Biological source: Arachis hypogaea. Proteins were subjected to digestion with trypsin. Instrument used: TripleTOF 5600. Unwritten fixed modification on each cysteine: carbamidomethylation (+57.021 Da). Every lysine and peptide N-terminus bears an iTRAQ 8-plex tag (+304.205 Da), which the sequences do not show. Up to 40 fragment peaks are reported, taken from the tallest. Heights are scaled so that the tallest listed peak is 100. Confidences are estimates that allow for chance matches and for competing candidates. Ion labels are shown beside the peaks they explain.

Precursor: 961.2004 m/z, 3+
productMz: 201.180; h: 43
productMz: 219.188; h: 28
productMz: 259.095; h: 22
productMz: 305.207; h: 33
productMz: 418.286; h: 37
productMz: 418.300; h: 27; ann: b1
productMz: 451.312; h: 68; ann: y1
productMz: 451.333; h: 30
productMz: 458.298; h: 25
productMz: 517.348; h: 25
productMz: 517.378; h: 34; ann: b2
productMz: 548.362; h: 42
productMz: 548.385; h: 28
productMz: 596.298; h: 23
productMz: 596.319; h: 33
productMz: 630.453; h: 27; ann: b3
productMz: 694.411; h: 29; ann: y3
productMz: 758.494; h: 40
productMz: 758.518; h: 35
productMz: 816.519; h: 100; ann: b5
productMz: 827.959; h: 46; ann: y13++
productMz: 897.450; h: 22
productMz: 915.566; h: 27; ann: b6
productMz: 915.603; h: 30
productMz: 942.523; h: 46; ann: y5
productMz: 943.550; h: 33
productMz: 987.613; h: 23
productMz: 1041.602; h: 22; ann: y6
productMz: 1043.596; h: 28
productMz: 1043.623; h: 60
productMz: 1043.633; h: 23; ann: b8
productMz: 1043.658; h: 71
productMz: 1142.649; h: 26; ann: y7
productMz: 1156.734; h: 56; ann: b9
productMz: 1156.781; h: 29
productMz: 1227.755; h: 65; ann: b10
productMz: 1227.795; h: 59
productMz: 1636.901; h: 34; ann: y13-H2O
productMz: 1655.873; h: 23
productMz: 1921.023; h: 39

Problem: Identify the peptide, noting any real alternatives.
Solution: LVIADVAGLAPGTGSLTVFTNEK
Assignment confidence: confident

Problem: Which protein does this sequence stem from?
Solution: Aminomethyltransferase (Ahy_A04g021200, A0A445DJP1), residues 103 to 125 (not unique: other genes encoding it, 1).

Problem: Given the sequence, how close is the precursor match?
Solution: Compared with the calculated m/z (961.2213), the error amounts to -21.8 ppm.